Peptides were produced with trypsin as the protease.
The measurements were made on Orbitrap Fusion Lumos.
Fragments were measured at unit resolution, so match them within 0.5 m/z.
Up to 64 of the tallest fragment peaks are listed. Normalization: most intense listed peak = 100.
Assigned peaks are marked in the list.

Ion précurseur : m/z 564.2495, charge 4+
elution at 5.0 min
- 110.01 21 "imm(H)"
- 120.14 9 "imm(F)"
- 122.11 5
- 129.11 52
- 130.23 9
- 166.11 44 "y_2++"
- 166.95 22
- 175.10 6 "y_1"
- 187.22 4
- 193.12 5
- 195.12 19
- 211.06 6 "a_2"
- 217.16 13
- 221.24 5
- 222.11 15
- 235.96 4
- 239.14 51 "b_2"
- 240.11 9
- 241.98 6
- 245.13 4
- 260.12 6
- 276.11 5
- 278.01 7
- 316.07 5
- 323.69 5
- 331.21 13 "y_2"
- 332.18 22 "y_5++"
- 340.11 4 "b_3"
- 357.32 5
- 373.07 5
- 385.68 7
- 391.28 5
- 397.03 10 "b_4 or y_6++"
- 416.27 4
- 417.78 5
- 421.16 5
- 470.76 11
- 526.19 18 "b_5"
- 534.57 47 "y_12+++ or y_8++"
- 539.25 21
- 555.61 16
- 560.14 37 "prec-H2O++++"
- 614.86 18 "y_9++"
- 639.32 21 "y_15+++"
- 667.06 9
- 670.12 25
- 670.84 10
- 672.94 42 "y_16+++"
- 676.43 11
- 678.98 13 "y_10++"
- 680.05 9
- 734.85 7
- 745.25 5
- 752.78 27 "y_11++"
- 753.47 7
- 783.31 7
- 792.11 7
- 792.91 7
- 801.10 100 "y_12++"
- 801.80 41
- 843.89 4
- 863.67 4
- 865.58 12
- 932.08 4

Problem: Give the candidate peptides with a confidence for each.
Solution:
1. THTGEKPFQC[Carbamidomethyl]EFEGC[Carbamidomethyl]DRR	99%